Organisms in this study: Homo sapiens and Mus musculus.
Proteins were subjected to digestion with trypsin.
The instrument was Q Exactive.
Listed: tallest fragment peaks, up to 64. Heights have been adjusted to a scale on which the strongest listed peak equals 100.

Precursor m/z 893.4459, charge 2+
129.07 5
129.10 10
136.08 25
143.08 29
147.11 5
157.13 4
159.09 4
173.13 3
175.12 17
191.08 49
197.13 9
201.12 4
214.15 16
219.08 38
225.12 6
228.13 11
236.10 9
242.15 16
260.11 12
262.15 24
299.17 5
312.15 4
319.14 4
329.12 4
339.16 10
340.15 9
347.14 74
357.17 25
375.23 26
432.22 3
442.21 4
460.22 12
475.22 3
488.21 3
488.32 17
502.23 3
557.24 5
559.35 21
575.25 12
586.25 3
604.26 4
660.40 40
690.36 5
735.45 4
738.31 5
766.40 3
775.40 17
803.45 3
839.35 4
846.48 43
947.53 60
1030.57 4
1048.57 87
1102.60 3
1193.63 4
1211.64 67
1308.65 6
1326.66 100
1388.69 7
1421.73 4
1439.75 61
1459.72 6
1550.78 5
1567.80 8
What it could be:
#1 SMQLDYTTWTALLSR	confident, 99%
PTMs: none
Calculated monoisotopic mass: 1784.8767 Da
Error: +0.3 ppm
Cleavages seen: 13 of 14
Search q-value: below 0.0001
Stretches of unproven order: S1-M2
Peak annotations:
136.08 Y immonium
159.09 W immonium
173.13 int(LS-CO)
175.12 y1
191.08 a2
201.12 int(LS)
214.15 int(QL-CO)
219.08 b2
242.15 int(QL)
260.11 int(MQ)
262.15 y2
319.14 a3
329.12 b3-H2O
347.14 b3
357.17 int(QLD)
375.23 y3
432.22 a4
442.21 b4-H2O
460.22 b4
488.21 int(MQLD)
488.32 y4
557.24 b5-H2O
559.35 y5
575.25 b5
660.40 y6
738.31 b6
775.40 y13-H2O(2+)
839.35 b7
846.48 y7
947.53 y8
1030.57 y9-H2O
1048.57 y9
1193.63 y10-H2O
1211.64 y10
1308.65 y11-H2O
1326.66 y11
1421.73 y12-H2O
1439.75 y12
1550.78 y13-NH3
1567.80 y13